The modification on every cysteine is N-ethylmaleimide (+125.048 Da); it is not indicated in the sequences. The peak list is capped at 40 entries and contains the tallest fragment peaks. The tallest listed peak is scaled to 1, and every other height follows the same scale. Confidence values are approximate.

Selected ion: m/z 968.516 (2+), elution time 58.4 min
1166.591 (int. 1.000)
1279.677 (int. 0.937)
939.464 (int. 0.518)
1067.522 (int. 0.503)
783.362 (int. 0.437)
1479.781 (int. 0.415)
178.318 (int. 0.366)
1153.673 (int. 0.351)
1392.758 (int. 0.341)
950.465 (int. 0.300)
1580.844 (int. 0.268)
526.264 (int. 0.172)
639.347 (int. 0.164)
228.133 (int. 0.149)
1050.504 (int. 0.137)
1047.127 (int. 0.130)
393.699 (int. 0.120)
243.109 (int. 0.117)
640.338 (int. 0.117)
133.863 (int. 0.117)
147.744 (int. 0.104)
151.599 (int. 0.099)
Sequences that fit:
#1 LNQTSIIVQRPGVYYGQ	99%
PTMs: none
Elemental formula: C87H138N24O26
Matched intensity: 82%
Bond coverage: 9 of 16
Protein match: Cytochrome c oxidase subunit 2 (FGENESH: predicted gene_4.2, A0A0K3CCV0)
Organism: Rhodotorula toruloides
Termini: one end was not made by the enzyme
Fragment assignments: y10 (1166.591), y11 (1279.677), y8 (939.464), y9 (1067.522), y7 (783.362), y13 (1479.781), b10 (1153.673), y12 (1392.758), y14 (1580.844), b5-H2O (526.264), b6-H2O (639.347), b2 (228.133), y9-NH3 (1050.504), internal NQ (243.109), y11++ (640.338)

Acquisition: The study's record names Yarrowia lipolytica and Rhodotorula toruloides. Digestion was done with trypsin. The spectra were recorded with HCD fragmentation.